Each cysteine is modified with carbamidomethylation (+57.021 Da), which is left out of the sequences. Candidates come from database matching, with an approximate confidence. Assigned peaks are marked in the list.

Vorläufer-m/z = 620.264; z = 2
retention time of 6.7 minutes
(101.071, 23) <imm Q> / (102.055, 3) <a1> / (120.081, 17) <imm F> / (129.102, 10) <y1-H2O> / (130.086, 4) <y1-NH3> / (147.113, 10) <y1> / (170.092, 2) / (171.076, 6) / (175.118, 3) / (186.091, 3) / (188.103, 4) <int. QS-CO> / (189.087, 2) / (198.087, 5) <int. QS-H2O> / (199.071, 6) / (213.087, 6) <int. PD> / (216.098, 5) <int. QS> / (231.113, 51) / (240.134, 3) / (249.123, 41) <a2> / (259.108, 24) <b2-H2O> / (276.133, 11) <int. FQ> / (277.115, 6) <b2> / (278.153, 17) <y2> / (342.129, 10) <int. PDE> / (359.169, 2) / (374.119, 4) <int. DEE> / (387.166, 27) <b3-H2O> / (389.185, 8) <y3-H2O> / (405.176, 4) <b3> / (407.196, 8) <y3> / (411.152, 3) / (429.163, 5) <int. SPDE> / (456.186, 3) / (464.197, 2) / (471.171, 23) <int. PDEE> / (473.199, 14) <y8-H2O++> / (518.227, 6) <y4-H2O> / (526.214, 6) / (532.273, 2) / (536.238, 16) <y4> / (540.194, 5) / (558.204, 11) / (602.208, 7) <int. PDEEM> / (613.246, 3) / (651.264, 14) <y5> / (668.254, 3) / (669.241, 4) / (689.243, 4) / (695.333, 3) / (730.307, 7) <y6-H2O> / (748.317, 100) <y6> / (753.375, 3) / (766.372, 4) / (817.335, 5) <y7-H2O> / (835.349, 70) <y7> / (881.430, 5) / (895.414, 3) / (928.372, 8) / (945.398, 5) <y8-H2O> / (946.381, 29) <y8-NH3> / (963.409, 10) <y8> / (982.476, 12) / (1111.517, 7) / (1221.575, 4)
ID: EFQSPDEEMK (0.99)
Theoretical neutral mass: 1238.5125 Da | Share of listed intensity explained: 76% | Bond coverage: 8 of 9 | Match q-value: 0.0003 | Neutral mass: 1238.513 Da

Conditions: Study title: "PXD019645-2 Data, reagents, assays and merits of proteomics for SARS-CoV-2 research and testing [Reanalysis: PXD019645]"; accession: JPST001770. Cleaved with trypsin. Spectra were acquired on Orbitrap Fusion Lumos.